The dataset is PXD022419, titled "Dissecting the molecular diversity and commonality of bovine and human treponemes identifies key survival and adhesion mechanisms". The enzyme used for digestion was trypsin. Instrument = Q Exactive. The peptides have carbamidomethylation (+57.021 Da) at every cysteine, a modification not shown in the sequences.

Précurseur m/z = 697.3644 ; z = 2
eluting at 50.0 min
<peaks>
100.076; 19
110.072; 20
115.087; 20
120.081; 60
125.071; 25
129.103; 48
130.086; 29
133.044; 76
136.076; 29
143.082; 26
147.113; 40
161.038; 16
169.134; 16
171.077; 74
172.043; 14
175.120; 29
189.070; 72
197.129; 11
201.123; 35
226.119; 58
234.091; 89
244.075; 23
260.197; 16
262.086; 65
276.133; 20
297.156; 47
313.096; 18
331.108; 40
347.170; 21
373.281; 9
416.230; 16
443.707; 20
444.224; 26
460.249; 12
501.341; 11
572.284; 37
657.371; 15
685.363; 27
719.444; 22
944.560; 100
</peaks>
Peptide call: CTSTPQAFQLLK - 99%
Formula: C61H100N16O19S | Cleavages seen: 7 of 11 | Protein match: Dipeptidase (HMPREF9195_01926, A0AA87NL07) | Precursor neutral mass: 1392.714 Da | Order not shown by the fragments: C1-T2, S3-T4, P5-Q6, A7-F8
Matched peaks: {"imm. F": 120.081, "y1-18": 129.103, "y1-17": 130.086, "a1": 133.044, "y1": 147.113, "internal PQ": 226.119, "a2": 234.091, "b2-18": 244.075, "y2": 260.197, "b2": 262.086, "internal FQ": 276.133, "internal PQA": 297.156, "b3-18": 331.108, "internal QAF": 347.170, "y3": 373.281, "internal PQAF": 444.224, "y4": 501.341, "internal PQAFQ": 572.284, "y6": 719.444, "y8": 944.560}